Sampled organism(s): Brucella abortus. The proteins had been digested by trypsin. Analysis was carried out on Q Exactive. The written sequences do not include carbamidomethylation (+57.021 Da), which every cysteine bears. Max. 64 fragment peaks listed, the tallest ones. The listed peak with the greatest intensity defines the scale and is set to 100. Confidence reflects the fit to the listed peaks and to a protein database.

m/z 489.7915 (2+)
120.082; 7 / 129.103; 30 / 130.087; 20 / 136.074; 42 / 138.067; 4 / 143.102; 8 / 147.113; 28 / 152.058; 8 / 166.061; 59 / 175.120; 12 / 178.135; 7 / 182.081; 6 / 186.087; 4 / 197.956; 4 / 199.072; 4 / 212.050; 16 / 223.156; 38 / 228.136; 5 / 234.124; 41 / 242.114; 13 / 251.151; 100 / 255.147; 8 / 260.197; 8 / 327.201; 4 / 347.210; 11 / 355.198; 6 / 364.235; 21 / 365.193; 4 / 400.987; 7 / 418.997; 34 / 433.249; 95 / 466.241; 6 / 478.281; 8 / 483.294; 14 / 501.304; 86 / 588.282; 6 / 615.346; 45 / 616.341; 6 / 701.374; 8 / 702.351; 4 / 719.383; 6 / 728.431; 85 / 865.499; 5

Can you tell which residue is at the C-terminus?
Lysine, written K.

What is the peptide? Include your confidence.
- IHLNPGSLK, probability 99%

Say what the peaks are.
ion	m/z
y1-H2O	129.10
y1-NH3	130.09
y1	147.11
a2	223.16
int(LN)	228.14
int(PGS)	242.11
b2	251.15
y2	260.20
int(PGSL)	355.20
b3	364.24
int(HLN)	365.19
y8^2	433.25
b4	478.28
y5-H2O	483.29
y5	501.30
y6	615.35
b7-H2O	701.37
b7-NH3	702.35
b7	719.38
y7	728.43
y8	865.50

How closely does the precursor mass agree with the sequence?
Theoretical m/z = 489.7902, thus error = +2.7 ppm.

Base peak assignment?
m/z 251.151 corresponds to b2, i.e. the first 2 residues (IH), charge 1+.